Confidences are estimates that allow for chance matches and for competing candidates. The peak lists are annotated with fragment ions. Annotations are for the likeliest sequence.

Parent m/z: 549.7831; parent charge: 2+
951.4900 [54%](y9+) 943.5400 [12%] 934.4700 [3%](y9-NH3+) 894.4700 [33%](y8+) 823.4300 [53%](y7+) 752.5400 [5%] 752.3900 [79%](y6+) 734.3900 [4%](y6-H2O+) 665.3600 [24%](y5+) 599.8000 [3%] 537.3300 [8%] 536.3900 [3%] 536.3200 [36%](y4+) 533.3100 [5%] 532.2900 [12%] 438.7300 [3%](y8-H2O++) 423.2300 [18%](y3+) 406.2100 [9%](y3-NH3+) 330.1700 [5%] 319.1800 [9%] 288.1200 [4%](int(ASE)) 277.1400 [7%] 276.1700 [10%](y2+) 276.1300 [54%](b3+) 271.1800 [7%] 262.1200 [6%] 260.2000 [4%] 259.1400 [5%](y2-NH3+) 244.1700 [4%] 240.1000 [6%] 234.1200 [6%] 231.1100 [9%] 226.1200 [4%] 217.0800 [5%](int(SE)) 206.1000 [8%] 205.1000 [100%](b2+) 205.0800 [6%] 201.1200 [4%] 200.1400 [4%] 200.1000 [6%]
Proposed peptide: FGAASELFTR (99%)
Precursor mass error: +1.0 ppm
Intensity explained: 78%
From protein: Hydroxymethylglutaryl-CoA lyase, mitochondrial (Hmgcl, P97519)
Position in protein: 127-136
Species: Rattus norvegicus
Precursor neutral mass: 1097.552 Da
Peptide ends: one end was not made by the enzyme
Residues the ladder does not order: T9-R10

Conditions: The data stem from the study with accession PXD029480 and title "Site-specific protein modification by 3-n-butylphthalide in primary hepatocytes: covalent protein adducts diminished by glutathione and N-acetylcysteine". Source organism: Rattus norvegicus. Peptides were generated by digestion with trypsin. MS instrument: Q Exactive HF-X.